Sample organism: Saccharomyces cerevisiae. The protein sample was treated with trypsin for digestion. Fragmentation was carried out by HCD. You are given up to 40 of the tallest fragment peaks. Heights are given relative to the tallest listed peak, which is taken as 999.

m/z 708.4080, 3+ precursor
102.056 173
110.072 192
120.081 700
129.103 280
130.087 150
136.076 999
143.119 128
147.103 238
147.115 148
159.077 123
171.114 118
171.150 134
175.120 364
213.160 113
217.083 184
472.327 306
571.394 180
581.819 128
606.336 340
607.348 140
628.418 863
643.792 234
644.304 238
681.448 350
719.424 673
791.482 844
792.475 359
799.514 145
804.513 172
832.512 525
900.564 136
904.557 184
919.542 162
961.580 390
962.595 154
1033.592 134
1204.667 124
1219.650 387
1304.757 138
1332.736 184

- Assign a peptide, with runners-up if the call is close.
  #1 (pyro)-QRPAGLLISNEGLYGVALLR | 99%

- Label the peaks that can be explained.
  y1 = 175.120; y4 = 472.327; y5 = 571.394; y6 = 628.418; y7 = 791.482; y8 = 904.557; y9 = 961.580; y11 = 1204.667; b6 = 606.336; b7 = 719.424; b8 = 832.512; b9 = 919.542; b10 = 1033.592; b11^2 = 581.819; b12 = 1219.650; b13 = 1332.736; a8 = 804.513; internal GL-28 = 143.119; internal GL = 171.114; imm. E = 102.056; imm. Y = 136.076

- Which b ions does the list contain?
  b6, b7, b8, b9, b10, b11, b12 and b13.

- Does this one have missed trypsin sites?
  No missed sites.

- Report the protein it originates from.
  Iron-sulfur cluster assembly factor IBA57, mitochondrial (IBA57, P47158), residues 431 to 450.